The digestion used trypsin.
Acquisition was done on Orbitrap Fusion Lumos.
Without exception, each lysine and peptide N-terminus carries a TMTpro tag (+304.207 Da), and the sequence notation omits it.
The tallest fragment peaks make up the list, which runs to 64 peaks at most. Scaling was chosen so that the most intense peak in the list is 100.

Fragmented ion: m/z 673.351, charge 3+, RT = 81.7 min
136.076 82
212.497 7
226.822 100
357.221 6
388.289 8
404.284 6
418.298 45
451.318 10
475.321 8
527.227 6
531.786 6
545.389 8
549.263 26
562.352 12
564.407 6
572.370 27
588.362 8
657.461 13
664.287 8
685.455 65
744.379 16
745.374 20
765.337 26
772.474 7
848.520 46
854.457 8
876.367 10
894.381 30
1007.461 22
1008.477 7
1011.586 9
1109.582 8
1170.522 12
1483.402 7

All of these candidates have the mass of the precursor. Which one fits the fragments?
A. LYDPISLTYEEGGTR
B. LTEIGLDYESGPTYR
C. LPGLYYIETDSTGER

(C)
Matched b and y fragment ions: 1 for A, 1 for B and 11 for C.

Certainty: almost certain, 99%
Marked peaks: 549.263 y5 | 664.287 y6 | 765.337 y7 | 894.381 y8 | 1007.461 y9 | 1170.522 y10 | 418.298 b1 | 572.370 b3 | 685.455 b4 | 848.520 b5 | 1011.586 b6 | 876.367 y8-18 | 657.461 a4 | 136.076 imm. Y